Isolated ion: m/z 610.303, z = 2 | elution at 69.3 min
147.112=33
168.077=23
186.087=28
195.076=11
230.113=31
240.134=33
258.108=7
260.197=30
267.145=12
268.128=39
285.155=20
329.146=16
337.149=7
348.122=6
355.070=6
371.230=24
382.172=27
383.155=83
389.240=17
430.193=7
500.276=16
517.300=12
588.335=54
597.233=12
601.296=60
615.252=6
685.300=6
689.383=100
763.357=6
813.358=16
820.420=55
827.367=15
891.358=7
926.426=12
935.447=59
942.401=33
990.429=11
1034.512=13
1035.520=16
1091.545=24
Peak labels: 147.112 = y1 +K, 260.197 = y2 +L, 389.240 = y3 +E, 517.300 = y4 +Q, 588.335 = y5 +A, 689.383 = y6 +T, 820.420 = y7 +M, 935.447 = y8 +D, 1034.512 = y9 +V, 1091.545 = y10 +G, 186.087 = b2 +QG, 285.155 = b3 +V, 371.230 = y3-H2O, 500.276 = y4-NH3, 168.077 = b2-H2O, 267.145 = b3-H2O, 268.128 = b3-NH3, 382.172 = b4-H2O, 383.155 = b4-NH3, 615.252 = b6-NH3, 685.300 = b7-H2O, 813.358 = b8-H2O, 942.401 = b9-H2O, 601.296 = parent-H2O^2, 230.113 = int QE-CO, 258.108 = int QE, 329.146 = int AQE, 348.122 = int DMT, 430.193 = int TAQE, 1035.520 = y9 M+1
Proposed sequence: QGVDMTAQELK (confidence 0.99)
Molecular formula: C50H86N14O19S | Share of listed intensity explained: 88% | Bonds covered: 10 of 10 | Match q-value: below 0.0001 | Protein: Protein GrpE (grpE, Q6MGQ3) | Location: 96-106 | Measured neutral mass: 1218.591 Da | Order not fixed by the main ion series: none

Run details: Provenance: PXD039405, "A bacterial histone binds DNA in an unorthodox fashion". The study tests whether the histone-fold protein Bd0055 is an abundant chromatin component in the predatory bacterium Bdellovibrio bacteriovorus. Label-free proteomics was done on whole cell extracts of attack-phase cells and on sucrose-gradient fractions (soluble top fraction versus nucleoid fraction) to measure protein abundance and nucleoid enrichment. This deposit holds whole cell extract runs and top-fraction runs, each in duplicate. Sample conditions: organism: Bdellovibrio bacteriovorus; material: cells; extract: whole cell extract; method: Q Exactive, HCD, 120 min gradient. The peptides come from proteins digested with trypsin. The fragments were produced by HCD.